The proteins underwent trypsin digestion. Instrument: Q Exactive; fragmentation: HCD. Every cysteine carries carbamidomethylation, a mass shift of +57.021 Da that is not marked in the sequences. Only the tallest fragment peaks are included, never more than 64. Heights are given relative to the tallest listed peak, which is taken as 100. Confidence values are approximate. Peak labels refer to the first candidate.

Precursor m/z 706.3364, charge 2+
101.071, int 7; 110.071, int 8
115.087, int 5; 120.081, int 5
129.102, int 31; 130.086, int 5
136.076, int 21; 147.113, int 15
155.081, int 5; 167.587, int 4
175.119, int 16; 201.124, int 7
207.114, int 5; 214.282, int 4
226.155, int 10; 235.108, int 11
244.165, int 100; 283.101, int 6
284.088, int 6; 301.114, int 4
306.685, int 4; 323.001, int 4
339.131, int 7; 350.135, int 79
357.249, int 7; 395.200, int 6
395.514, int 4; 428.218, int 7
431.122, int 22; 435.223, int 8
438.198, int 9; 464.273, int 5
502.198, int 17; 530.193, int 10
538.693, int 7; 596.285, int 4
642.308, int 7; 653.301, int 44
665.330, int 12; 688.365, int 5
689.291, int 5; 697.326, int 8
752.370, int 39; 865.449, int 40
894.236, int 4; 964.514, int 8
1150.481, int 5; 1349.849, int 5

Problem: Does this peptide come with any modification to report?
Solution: Reportable modification: yes; oxidation on M4.

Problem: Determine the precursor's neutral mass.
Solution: From (m/z − 1.00728) × 2 we get 1410.658 Da.

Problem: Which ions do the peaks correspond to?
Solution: y1 +R = 175.119, y3 +YG = 395.200, y5 +SN = 596.285, y6 +G = 653.301, y7 +V = 752.370, y8 +L = 865.449, y9 +V = 964.514, y12 2+ +GDM[Oxidation] = 642.308, b3 +QGD = 301.114, b3-H2O = 283.101, b3-NH3 = 284.088, b4-NH3 = 431.122, b5-NH3 = 530.193, a1 = 101.071, precursor-H2O 2+ = 697.326, imm(Y) = 136.076

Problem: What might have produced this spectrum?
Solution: QGDM[Oxidation]VLVGSNYGR (confidence 99%)